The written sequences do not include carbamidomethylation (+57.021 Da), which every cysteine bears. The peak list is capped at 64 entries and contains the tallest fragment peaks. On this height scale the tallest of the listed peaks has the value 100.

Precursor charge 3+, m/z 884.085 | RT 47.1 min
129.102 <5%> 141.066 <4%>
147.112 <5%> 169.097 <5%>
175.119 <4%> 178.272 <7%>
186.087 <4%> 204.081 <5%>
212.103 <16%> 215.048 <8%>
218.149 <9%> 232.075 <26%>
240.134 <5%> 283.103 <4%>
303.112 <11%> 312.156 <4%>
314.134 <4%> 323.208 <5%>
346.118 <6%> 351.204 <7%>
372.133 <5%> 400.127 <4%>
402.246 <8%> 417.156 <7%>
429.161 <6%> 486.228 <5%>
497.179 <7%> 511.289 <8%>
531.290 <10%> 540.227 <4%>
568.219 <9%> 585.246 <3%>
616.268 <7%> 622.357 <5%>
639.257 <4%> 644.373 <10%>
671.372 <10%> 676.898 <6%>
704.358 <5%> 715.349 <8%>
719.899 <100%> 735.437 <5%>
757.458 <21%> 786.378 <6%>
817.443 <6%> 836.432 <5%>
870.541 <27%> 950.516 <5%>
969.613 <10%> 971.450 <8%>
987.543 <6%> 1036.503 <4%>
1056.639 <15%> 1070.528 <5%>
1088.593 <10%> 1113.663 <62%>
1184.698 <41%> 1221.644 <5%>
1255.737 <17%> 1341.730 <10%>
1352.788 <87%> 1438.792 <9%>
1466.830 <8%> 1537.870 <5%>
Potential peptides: {"RAEGSDVANAVLDGADCIMLSGETAK": 0.80}
Ions assigned: 218.149 -> y2, 971.450 -> b10, 715.349 -> b7, 616.268 -> b6, 786.378 -> b8, 486.228 -> b10^2, 147.112 -> y1, 129.102 -> y1-18, 836.432 -> y8, 1070.528 -> b11

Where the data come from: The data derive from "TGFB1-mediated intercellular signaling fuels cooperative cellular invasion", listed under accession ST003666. Sample source (organism): Homo sapiens. Experimental condition: material: conditioned medium; strain: leader subpopulation. Enzymatic digestion was performed using trypsin. Recorded with HCD fragmentation (instrument: Thermo Orbitrap Fusion Lumos Tribrid).